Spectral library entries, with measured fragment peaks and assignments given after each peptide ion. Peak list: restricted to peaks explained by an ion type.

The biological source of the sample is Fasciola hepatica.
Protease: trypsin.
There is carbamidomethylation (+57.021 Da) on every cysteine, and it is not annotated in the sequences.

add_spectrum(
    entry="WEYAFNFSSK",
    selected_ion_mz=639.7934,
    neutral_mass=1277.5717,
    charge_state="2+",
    mass=[120.0803, 136.0764, 159.0919, 234.1405, 262.1171, 288.1337, 316.1287, 321.1753, 468.2440, 479.1958, 582.2883, 669.3007, 697.3034, 729.3538, 783.3542, 800.3948, 811.3519, 945.4467, 963.4525, 1074.4868, 1092.5007, 1114.4846, 1278.5759],
    intensity=[2, 1, 11, 2, 2, 11, 33, 6, 6, 8, 10, 1, 2, 17, 1, 45, 1, 2, 100, 3, 21, 1, 40],
    ann=["imm F", "imm Y", "imm W", "y2", "internal FN", "a2", "b2", "y3", "y4", "b3", "y5", "a5", "b5", "y6", "y7-NH3", "y7", "b6", "y8-H2O", "y8", "y9-H2O", "y9", "b9-H2O", "p"]
)
Assignment confidence: 99%

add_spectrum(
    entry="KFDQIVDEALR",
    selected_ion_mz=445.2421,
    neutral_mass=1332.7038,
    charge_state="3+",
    mass=[359.2366, 391.1947, 488.2783, 502.2287, 519.2438, 603.3006, 632.3253, 731.4067],
    intensity=[21, 16, 41, 15, 49, 100, 47, 10],
    ann=["y3", "b3", "y4", "b4-NH3", "b4", "y5", "b5", "b6"]
)
Assignment confidence: 99%

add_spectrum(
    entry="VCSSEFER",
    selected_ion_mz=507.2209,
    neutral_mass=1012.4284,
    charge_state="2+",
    mass=[232.1126, 260.1049, 563.2130, 580.2783, 754.3394, 914.3820, 1013.4458],
    intensity=[18, 31, 9, 9, 100, 40, 33],
    ann=["a2", "b2", "b5", "y4", "y6", "y7", "p"]
)
Assignment confidence: 98%